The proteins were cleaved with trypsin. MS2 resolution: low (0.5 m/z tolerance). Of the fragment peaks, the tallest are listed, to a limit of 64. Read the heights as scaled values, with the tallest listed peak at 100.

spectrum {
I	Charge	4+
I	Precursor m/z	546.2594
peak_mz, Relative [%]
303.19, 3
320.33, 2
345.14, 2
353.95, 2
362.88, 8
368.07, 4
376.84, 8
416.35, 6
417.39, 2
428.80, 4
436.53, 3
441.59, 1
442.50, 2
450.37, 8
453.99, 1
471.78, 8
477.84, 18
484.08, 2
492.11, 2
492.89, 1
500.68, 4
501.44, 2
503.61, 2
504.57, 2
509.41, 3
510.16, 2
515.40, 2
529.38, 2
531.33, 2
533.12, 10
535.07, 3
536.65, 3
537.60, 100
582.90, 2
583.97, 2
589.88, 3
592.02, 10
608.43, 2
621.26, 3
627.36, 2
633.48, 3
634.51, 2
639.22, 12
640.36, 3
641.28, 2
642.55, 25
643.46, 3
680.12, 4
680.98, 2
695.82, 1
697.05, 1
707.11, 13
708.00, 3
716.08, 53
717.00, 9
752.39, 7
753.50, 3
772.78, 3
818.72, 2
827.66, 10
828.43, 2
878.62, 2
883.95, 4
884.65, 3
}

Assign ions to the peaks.
303.19,y2+
376.84,b6++
416.35,y3+
417.39,y3+ isotope
477.84,y12+++
529.38,y4+
592.02,y10++
621.26,b5-H2O+
639.22,b5+
640.36,b5+ isotope
642.55,y11++
707.11,y12-H2O++
716.08,y12++
752.39,b6+
753.50,b6+ isotope
827.66,b14++
883.95,b15++

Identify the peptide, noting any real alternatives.
EHDQEIFTNTDHDAILQR (99%)

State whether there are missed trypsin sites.
It has none.